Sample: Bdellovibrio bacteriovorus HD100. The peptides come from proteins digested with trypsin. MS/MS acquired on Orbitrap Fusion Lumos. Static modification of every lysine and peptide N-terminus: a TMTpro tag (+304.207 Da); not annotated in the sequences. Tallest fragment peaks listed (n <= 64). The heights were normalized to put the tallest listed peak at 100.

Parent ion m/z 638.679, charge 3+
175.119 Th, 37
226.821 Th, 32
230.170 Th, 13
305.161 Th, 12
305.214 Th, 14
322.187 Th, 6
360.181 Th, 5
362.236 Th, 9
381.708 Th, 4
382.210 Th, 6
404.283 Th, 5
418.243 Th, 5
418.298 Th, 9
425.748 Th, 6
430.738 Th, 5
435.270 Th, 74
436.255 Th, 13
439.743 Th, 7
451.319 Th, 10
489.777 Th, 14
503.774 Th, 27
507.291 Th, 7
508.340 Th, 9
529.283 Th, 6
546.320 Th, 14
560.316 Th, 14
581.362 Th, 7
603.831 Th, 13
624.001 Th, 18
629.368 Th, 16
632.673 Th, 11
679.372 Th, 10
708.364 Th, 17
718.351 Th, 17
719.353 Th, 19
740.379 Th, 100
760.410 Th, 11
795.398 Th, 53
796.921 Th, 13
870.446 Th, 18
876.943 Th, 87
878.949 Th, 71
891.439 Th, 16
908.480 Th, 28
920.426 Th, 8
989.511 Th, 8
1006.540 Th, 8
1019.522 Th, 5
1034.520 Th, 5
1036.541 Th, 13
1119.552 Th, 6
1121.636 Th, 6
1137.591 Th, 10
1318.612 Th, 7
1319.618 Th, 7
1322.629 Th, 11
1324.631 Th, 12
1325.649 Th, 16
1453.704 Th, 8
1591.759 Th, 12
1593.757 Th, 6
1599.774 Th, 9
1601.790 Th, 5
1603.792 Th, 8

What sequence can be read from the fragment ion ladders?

Precursor m/z 638.679 at 3+ works out to 1913.015 Da neutral mass.

y ladder, read from the C-terminal end, beginning with water plus a proton (19.018):
y1 175.119: +156.101 = R
y2 322.187: +147.068 = F
y3 435.270: +113.083 = L/I
y ion 708.364: +273.094 = a gap that could be S + W
y ion 795.398: +87.034 = S
y ion 908.480: +113.082 = L/I
y ion 1036.541: +128.061 = Q
y ion 1137.591: +101.050 = T
y ion 1325.649: +188.058 = a gap that could be G + M
y ion 1453.704: +128.055 = Q
Remaining mass between the last y ion and MH+: 460.32 = R with the terminal +304.21

So far the sequence reads RQ<188.058>TQLS<273.094>LFR, with masses in place of the unread parts. Leu and Ile weigh the same, so both are written L.

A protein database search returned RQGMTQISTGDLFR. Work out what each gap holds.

GM weighs 188.062, for the gap of 188.058.
TGD weighs 273.096, for the gap of 273.094.
The whole peptide comes to 1913.011 Da, against 1913.015 measured.

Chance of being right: 99%
Fragment assignments: 175.119 is y1; 322.187 is y2; 435.270 is y3; 708.364 is y6; 795.398 is y7; 908.480 is y8; 1036.541 is y9; 1137.591 is y10; 1325.649 is y12; 1453.704 is y13; 439.743 is b5^2; 1006.540 is b6; 503.774 is b6^2; 560.316 is b7^2; 603.831 is b8^2; 740.379 is b11^2; 796.921 is b12^2; 305.161 is y2-17; 418.243 is y3-17; 1019.522 is y9-17; 718.351 is y13-18^2; 629.368 is b3-17; 760.410 is b4-17; 430.738 is b5-18^2; 989.511 is b6-17; 632.673 is p-18^3; 305.214 is whole tag